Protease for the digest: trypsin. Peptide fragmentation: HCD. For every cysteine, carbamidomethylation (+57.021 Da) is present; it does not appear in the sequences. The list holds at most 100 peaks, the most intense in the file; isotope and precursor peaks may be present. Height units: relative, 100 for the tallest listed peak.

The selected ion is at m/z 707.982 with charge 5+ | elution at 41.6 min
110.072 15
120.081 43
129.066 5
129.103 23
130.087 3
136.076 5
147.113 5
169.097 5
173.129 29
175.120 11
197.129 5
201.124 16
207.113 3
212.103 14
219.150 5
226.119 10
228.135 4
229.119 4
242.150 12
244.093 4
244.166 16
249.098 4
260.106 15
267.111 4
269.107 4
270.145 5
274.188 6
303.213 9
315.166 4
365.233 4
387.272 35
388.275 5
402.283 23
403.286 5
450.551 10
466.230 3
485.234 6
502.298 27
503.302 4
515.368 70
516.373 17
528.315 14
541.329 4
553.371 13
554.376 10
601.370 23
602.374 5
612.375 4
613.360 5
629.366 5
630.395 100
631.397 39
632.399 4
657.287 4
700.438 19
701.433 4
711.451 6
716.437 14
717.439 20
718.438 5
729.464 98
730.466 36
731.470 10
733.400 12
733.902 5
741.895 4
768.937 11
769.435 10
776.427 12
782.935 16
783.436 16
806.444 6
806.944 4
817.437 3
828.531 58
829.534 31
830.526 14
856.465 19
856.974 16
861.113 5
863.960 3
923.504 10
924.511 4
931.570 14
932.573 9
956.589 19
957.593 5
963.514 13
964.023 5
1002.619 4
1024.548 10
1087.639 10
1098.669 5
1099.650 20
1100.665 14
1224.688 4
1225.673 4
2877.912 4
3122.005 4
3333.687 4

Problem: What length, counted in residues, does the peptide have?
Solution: 31 residues in total.

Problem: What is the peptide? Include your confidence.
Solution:
1. AGLQDGDRVLRINGVFVDKEEHMQVVDLVRK - confident

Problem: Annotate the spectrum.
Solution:
| m/z | ion |
|---|---|
| 110.072 | immonium H |
| 120.081 | immonium F |
| 129.066 | b2 |
| 129.103 | y1-H2O |
| 130.087 | y1-NH3 |
| 147.113 | y1 |
| 201.124 | internal DL-CO |
| 228.135 | internal IN |
| 229.119 | internal DL |
| 242.150 | b3 |
| 244.093 | internal QD |
| 249.098 | internal EH-H2O |
| 260.106 | internal MQ |
| 267.111 | internal EH |
| 269.107 | internal HM |
| 303.213 | y2 |
| 365.233 | y6 2+ |
| 402.283 | y3 |
| 403.286 | y3 isotope |
| 485.234 | b5 |
| 515.368 | y4 |
| 516.373 | y4 isotope |
| 612.375 | y5-H2O |
| 613.360 | y5-NH3 |
| 630.395 | y5 |
| 631.397 | y5 isotope |
| 632.399 | y5 2nd isotope |
| 657.287 | b7 |
| 711.451 | y6-H2O |
| 729.464 | y6 |
| 730.466 | y6 isotope |
| 731.470 | y6 2nd isotope |
| 733.400 | b14 2+ |
| 733.902 | b14 2+ isotope |
| 741.895 | y12 2+ |
| 782.935 | b15 2+ |
| 783.436 | b15 2+ isotope |
| 828.531 | y7 |
| 829.534 | y7 isotope |
| 856.465 | b16 2+ |
| 856.974 | b16 2+ isotope |
| 956.589 | y8 |
| 957.593 | y8 isotope |
| 963.514 | b18 2+ |
| 964.023 | b18 2+ isotope |
| 1087.639 | y9 |
| 1224.688 | y10 |

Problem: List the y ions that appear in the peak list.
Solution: y1, y2, y3, y4, y5, y6, y7, y8, y9, y10 and y12.

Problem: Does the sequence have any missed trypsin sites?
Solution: 4 missed, following R8, R11, K19 and R30.